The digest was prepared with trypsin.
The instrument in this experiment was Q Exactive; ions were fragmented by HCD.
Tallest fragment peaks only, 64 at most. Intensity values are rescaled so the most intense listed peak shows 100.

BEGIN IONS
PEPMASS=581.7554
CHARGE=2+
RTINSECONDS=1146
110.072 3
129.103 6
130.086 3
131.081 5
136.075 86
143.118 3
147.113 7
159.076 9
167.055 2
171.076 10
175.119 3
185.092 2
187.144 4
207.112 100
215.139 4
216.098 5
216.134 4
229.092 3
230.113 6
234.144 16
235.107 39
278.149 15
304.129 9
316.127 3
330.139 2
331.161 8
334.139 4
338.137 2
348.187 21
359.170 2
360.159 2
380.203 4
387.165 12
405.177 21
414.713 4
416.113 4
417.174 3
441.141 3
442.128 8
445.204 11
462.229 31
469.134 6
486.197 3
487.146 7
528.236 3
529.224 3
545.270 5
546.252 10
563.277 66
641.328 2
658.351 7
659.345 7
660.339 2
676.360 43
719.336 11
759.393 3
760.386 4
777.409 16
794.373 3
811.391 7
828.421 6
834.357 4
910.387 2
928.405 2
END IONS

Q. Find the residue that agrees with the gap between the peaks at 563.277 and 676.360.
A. The residue matching the gap of 113.083 is leucine or isoleucine (L/I), residue mass 113.084.

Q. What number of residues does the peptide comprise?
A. 10 residues in total.

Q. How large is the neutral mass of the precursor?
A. 1161.496 Da, from (m/z − 1.00728) × 2.

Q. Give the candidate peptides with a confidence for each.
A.
  AYC(+47.98)TLTNNSK - highly likely, 90%

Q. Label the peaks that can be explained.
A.
* 147.113 = y1
* 234.144 = y2
* 348.187 = y3
* 462.229 = y4
* 563.277 = y5
* 676.360 = y6
* 777.409 = y7
* 928.405 = y8
* 235.107 = b2
* 487.146 = b4
* 129.103 = y1-H2O
* 130.086 = y1-NH3
* 216.134 = y2-H2O
* 331.161 = y3-NH3
* 445.204 = y4-NH3
* 545.270 = y5-H2O
* 546.252 = y5-NH3
* 658.351 = y6-H2O
* 759.393 = y7-H2O
* 760.386 = y7-NH3
* 380.203 = y7-H2O(2+)
* 910.387 = y8-H2O
* 469.134 = b4-H2O
* 207.112 = a2
* 187.144 = internal TL-CO
* 215.139 = internal TL
* 216.098 = internal TN
* 229.092 = internal NN
* 316.127 = internal NNS
* 330.139 = internal TNN
* 416.113 = internal YC(+47.98)T
* 417.174 = internal TNNS
* 136.075 = Y immonium

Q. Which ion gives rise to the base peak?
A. The annotation at m/z 207.112 is a2, which stands for the first 2 residues (AY), charge 1+, minus CO.

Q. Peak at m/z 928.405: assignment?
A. m/z: 928.405 | Ion: y8 | Description: the last 8 residues (CTLTNNSK), charge 1+

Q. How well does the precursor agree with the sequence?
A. The calculated m/z comes out at 581.7559, for an error of -0.8 ppm.

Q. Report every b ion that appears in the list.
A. b2 and b4.